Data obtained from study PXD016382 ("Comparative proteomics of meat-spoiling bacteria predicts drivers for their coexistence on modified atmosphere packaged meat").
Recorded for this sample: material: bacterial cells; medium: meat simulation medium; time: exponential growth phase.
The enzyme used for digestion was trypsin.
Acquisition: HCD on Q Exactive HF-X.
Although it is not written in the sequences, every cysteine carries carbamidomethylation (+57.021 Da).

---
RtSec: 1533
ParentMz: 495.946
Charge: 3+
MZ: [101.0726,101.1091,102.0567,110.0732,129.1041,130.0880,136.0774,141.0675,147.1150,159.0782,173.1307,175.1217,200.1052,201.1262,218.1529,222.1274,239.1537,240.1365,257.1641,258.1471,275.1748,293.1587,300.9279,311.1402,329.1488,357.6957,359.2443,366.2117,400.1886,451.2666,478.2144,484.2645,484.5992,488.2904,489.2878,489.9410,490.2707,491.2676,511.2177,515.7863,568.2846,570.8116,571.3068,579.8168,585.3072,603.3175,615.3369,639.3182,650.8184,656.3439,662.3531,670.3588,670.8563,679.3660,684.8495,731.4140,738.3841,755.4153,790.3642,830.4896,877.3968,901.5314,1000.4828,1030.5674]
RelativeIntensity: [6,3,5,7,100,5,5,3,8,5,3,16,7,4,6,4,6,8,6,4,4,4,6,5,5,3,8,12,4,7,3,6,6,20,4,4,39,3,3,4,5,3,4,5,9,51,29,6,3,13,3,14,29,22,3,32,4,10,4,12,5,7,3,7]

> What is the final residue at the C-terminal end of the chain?
Arginine, i.e. R.

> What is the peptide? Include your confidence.
KQAQEAVKDEAIR - 0.99

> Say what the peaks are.
175.1217 -> y1 +R, 359.2443 -> y3 +AI, 488.2904 -> y4 +E, 603.3175 -> y5 +D, 731.4140 -> y6 +K, 366.2117 -> y6^2+, 830.4896 -> y7 +V, 901.5314 -> y8 +A, 451.2666 -> y8^2+, 1030.5674 -> y9 +E, 515.7863 -> y9^2+, 579.8168 -> y10^2+ +Q, 615.3369 -> y11^2+ +A, 679.3660 -> y12^2+ +Q, 257.1641 -> b2 +KQ, 585.3072 -> b5 +AQE, 293.1587 -> b5^2+, 656.3439 -> b6 +A, 755.4153 -> b7 +V, 357.6957 -> y6-17^2+, 570.8116 -> y10-18^2+, 571.3068 -> y10-17^2+, 670.3588 -> y12-18^2+, 670.8563 -> y12-17^2+, 239.1537 -> b2-18, 240.1365 -> b2-17, 568.2846 -> b5-17, 639.3182 -> b6-17, 738.3841 -> b7-17, 101.1091 -> a1, 489.9410 -> prec-18^3+, 490.2707 -> prec-17^3+, 200.1052 -> internal QA, 311.1402 -> internal AQE-18, 329.1488 -> internal AQE, 400.1886 -> internal AQEA, 101.0726 -> immonium Q, 102.0567 -> immonium E

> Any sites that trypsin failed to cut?
No cut occurred after K1 and K8, so the count is 2.